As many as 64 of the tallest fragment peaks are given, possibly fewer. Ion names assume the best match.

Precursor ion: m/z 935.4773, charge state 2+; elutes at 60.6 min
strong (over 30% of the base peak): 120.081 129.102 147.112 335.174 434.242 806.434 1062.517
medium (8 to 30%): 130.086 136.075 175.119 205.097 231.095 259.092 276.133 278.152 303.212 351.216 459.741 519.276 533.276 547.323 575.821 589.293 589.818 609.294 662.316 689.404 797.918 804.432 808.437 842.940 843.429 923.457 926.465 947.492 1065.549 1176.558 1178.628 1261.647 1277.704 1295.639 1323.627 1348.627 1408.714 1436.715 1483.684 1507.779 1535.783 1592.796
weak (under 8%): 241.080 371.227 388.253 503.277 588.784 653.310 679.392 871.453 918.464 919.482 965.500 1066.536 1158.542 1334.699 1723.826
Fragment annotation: y1+ +K = 147.112 | y2+ +M = 278.152 | y3+ +G = 335.174 | y4+ +V = 434.242 | y5+ +I = 547.323 | y7+ +NF = 808.437 | y8+ +N[Deamidated] = 923.457 | y11+ +PLQ = 1261.647 | y14++ +PPR = 806.434 | b2+ +EE = 259.092 | b5+ +PPR = 609.294 | b8+ +PLQ = 947.492 | b9+ +N[Deamidated] = 1062.517 | b10+ +N = 1176.558 | b10++ = 588.784 | b11+ +F = 1323.627 | b11++ = 662.316 | b12+ +I = 1436.715 | b13+ +V = 1535.783 | b14+ +G = 1592.796 | b15+ +M = 1723.826 | y1-H2O+ = 129.102 | y1-NH3+ = 130.086 | y14-NH3++ = 797.918 | b2-H2O+ = 241.080 | b10-H2O+ = 1158.542 | b11-H2O++ = 653.310 | a2+ = 231.095 | a11+ = 1295.639 | a12+ = 1408.714 | a13+ = 1507.779 | precursor-H2O++ = 926.465 | PPRPLQ internal = 689.404 | imm(F) = 120.081
Best hit: EEPPRPLQN[Deamidated]NFIVGMK
Confidence: 99%
Also possible: n/a
Modified residues: deamidation on N9
Formula: C83H132N22O25S
Error: -2.9 ppm
Bond coverage: 10 of 15
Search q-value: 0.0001
Precursor neutral mass: 1868.940 Da
Order taken from the database: P3-R5, P6-Q8

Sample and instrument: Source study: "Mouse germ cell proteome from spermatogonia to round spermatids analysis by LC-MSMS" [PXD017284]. The sample originates from Mus musculus. Sample details: material: male germ cells; fraction: fraction 2. The sample was digested using trypsin. Which instrument and fragmentation? Q Exactive HF and HCD.